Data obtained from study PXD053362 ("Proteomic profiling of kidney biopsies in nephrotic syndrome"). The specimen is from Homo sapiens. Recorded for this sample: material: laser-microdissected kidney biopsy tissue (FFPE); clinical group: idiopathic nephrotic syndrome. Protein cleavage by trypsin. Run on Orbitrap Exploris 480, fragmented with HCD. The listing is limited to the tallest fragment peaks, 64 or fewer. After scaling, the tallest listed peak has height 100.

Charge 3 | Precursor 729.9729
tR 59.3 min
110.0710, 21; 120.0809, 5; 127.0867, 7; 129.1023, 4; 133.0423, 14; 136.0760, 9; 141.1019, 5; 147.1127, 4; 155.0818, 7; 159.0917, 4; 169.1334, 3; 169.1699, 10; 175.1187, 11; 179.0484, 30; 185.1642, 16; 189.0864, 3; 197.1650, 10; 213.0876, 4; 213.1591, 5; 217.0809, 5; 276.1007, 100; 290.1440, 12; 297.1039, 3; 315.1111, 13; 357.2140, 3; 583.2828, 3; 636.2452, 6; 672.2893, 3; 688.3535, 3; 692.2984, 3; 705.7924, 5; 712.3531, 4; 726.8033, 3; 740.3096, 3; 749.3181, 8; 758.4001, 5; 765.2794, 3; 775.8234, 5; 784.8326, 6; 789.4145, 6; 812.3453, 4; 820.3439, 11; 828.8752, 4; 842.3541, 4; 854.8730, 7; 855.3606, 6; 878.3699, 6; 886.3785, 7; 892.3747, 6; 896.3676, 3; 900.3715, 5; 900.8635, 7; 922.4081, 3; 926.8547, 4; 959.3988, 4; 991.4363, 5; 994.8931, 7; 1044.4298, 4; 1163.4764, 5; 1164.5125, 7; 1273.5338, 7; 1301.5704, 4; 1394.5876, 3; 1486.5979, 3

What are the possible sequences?
GPC(+57.02)PDGHFYLEHSAAC(+57.02)LPC(+57.02) - 0.99

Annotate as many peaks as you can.
110.0710,immonium H
120.0809,immonium F
127.0867,a2
133.0423,immonium C(cam)
136.0760,immonium Y
155.0818,b2
179.0484,y1
213.0876,internal-PD
276.1007,y2
297.1039,b3-H2O
315.1111,b3
705.7924,b12^2
740.3096,b13-H2O^2
749.3181,b13^2
775.8234,b14-H2O^2
784.8326,b14^2
820.3439,b15^2
900.3715,b16^2
1044.4298,y9
1273.5338,b11

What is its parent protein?
Basement membrane-specific heparan sulfate proteoglycan core protein (HSPG2, P98160), residues 503 to 521.

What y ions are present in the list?
y1, y2 and y9.